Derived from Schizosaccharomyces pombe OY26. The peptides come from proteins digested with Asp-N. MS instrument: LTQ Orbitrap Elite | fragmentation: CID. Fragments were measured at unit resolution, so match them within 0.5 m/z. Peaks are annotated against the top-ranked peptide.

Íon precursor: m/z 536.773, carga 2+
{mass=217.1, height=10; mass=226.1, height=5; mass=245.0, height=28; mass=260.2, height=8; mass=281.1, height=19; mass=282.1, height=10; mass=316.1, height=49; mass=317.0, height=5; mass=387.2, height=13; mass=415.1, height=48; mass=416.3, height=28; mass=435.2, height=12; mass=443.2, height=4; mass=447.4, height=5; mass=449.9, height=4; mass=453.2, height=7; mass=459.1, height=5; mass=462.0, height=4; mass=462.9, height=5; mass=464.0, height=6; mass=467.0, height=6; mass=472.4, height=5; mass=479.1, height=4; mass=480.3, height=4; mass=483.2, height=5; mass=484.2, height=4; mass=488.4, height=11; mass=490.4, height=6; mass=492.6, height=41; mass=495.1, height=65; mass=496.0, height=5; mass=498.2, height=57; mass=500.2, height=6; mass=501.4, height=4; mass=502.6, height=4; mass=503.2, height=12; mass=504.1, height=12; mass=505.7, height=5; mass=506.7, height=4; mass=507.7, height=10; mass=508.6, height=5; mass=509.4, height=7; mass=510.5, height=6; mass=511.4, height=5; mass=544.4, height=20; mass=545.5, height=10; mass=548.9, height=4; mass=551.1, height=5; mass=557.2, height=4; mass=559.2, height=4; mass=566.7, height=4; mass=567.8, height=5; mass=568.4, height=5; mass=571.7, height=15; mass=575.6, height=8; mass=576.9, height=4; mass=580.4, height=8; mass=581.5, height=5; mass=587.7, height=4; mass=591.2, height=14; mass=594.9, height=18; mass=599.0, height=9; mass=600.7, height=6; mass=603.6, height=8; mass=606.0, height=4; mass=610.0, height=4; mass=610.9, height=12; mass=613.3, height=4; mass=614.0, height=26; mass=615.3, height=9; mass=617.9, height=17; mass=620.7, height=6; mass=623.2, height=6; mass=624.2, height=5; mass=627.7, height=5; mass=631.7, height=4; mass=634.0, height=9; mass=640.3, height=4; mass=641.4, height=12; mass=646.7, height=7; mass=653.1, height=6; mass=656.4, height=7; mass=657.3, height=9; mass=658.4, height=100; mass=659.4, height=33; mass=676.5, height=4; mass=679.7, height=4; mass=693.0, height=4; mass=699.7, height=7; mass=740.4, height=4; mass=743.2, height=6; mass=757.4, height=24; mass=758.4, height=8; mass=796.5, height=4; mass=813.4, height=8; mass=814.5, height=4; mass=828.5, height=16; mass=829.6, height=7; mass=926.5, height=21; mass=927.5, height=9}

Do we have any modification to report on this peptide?
No reportable modification.

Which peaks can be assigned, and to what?
260.2 -> y2 +LQ; 416.3 -> y3 +R; 544.4 -> y4 +Q; 658.4 -> y5 +N; 757.4 -> y6 +V; 828.5 -> y7 +A; 245.0 -> b2 +DE; 316.1 -> b3 +A; 657.3 -> b6 +VNQ; 813.4 -> b7 +R; 926.5 -> b8 +L; 740.4 -> y6-NH3; 217.1 -> a2; 387.2 -> a4; 415.1 -> b4 or y7^2+; 659.4 -> y5 13C; 758.4 -> y6 13C; 814.5 -> b7 13C; 829.6 -> y7 13C; 927.5 -> b8 13C

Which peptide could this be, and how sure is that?
DEAVNQRLQ
ID confidence: 99%